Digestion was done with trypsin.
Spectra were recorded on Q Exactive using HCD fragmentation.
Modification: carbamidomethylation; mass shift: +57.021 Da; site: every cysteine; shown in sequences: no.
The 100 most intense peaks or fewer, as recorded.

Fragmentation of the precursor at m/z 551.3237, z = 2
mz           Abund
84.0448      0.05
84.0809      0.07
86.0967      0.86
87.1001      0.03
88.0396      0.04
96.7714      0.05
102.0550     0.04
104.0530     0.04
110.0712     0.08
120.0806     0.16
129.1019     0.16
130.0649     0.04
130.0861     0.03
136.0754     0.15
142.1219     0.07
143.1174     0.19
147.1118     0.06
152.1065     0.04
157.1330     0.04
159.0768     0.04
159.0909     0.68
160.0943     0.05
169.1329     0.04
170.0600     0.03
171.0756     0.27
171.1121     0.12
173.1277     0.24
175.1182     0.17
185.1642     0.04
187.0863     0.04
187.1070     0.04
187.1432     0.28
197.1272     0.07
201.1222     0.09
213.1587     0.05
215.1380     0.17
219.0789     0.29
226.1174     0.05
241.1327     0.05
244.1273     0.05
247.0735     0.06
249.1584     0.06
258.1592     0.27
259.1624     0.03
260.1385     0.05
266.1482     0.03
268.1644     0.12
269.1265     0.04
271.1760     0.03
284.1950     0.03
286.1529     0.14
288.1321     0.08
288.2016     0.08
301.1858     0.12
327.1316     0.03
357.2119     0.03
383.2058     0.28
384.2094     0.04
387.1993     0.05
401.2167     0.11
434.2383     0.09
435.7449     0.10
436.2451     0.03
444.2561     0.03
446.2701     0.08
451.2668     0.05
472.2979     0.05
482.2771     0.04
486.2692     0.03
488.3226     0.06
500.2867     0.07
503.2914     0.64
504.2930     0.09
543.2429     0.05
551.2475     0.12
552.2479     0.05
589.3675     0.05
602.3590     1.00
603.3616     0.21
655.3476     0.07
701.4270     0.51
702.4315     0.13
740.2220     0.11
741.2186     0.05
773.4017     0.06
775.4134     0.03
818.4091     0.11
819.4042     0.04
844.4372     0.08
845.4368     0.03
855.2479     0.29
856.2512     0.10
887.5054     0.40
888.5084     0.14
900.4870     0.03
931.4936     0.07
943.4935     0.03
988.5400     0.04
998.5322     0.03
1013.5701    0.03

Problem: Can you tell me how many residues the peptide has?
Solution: 10 residues.

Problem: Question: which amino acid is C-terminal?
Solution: Arginine (R)

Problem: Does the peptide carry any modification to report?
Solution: None.

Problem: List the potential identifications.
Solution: LTWVVGSAIR
Estimated confidence: 99%

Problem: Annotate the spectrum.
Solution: y1 175.1182; y2 288.2016; y4 446.2701; y5 503.2914; y6 602.3590; y7 701.4270; y8 887.5054; y8(2+) 444.2561; b2 215.1380; b3 401.2167; b4 500.2867; y2-NH3 271.1760; y5-NH3 486.2692; y8-NH3(2+) 435.7449; b2-H2O 197.1272; b3-H2O 383.2058; b4-H2O 482.2771; a2 187.1432; int SA 159.0768; int VGS-H2O 226.1174; int VGS 244.1273; int WV-CO 258.1592; int TW-CO 260.1385; int WV 286.1529; int TW 288.1321; int TWV 387.1993; L/I immonium 86.0967; W immonium 159.0909; L/I immonium 13C 87.1001; W immonium 13C 160.0943; int WV-CO 13C 259.1624; b3-H2O 13C 384.2094; y8-NH3(2+) 13C 436.2451; y5 13C 504.2930; y6 13C 603.3616; y7 13C 702.4315; y8 13C 888.5084

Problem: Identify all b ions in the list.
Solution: b2, b3 and b4.

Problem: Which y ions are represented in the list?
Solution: y1, y2, y4, y5, y6, y7 and y8.

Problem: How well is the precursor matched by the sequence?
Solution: Expected m/z 551.3244; deviation -1.3 ppm.

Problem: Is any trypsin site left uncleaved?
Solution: It has none.